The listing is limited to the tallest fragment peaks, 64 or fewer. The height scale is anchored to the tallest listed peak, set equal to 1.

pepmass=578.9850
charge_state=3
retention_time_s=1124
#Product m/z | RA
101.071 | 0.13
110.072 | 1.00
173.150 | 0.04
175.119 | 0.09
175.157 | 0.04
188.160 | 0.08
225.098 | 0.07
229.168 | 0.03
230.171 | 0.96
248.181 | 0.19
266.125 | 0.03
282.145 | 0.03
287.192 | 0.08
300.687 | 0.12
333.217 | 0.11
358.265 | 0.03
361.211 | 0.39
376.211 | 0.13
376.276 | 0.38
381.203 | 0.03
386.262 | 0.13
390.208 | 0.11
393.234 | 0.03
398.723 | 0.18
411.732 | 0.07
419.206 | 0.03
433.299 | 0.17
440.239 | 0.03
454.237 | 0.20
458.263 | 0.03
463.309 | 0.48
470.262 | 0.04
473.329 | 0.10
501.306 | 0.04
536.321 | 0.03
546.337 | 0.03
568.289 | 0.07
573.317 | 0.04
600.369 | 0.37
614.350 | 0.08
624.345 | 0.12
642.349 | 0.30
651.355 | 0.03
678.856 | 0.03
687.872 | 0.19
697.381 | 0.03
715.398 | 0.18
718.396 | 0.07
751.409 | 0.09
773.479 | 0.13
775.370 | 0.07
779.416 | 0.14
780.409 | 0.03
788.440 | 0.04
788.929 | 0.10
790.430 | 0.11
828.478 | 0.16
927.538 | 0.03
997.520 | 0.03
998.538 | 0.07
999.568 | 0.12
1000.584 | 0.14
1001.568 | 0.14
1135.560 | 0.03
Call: [TMT6plex]-MPPSHQLDHSK[TMT6plex] [99%]
PTMs: a TMT 6/10/11-plex tag on the N-terminus and a TMT 6/10/11-plex tag on K11
Elemental formula: C70[13C]8H125N19[15N]2O21S
Monoisotopic mass: 1733.9289 Da
Precursor error: +2.5 ppm
Matched intensity: 69%
Cleavages seen: 9 of 10
From protein: Rho GTPase-activating protein 1 (ARHGAP1, Q07960)
Precursor neutral mass: 1733.933 Da
Order not shown by the fragments: P3-S4
Peak annotations: 101.071: imm Q, 110.072: imm H, 225.098: int. SH, 230.171: tag ion, 266.125: int. HQ, 282.145: int. PPS, 300.687: y3²⁺, 333.217: a1, 358.265: y1-H2O, 361.211: b1, 376.276: y1, 381.203: b5-H2O²⁺, 390.208: b5²⁺, 419.206: int. PPSH, 454.237: b6²⁺, 458.263: b2, 463.309: y2, 470.262: y6-NH3²⁺, 568.289: b8²⁺, 600.369: y3, 614.350: a4, 624.345: b4-H2O, 642.349: b4, 687.872: y10²⁺, 697.381: y4-H2O, 715.398: y4, 751.409: a5, 779.416: b5, 828.478: y5

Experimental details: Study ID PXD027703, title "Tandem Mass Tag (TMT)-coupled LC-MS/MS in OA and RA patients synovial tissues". The biological source of the sample is Homo sapiens. The sample: run type: fraction series; material: synovial tissue; mixed groups: rheumatoid arthritis pools and osteoarthritis pools; extract: high pH reversed-phase peptide fraction. Digested with trypsin. Acquisition details: instrument Q Exactive, fragmentation HCD.